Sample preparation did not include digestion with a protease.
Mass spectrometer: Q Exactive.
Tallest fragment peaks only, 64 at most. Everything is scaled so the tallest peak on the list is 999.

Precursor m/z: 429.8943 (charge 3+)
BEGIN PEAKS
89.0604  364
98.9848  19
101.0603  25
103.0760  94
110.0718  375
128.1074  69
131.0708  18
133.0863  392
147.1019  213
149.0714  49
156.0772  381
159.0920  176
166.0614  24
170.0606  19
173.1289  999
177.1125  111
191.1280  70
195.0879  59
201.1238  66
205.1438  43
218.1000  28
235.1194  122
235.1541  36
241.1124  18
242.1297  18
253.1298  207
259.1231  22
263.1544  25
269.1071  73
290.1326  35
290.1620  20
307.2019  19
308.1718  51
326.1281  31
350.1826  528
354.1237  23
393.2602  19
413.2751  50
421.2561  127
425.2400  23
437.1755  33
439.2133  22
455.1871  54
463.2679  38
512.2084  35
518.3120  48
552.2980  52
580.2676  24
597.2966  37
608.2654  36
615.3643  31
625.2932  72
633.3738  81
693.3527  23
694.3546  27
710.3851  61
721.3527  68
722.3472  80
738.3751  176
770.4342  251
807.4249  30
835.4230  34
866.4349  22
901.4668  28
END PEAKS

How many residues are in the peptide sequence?
A total of 11 residues.

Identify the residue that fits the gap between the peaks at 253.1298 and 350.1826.
Difference 97.0528, in line with proline (P) (residue mass 97.0528).

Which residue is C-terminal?
H (histidine).

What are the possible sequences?
SLWMHGLLPPH (confidence 99%)

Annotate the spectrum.
Imm-H at 110.0718, y1 at 156.0772, Imm-W at 159.0920, a2 at 173.1289, internal HG at 195.0879, b2 at 201.1238, y2-H2O at 235.1194, internal MH-CO at 241.1124, y2 at 253.1298, internal MH at 269.1071, internal HGL at 308.1718, internal MHG at 326.1281, y3 at 350.1826, internal HGLL at 421.2561, internal MHGL at 439.2133, internal WMH at 455.1871, y4 at 463.2679, internal WMHG at 512.2084, y6 at 633.3738, y7 at 770.4342, y8 at 901.4668

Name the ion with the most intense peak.
mz=173.1289; ion=a2; description=the first 2 residues (SL), charge 1+, minus CO

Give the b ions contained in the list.
b2.

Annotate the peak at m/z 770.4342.
What appears at m/z 770.4342 is y7, namely the last 7 residues (HGLLPPH), charge 1+.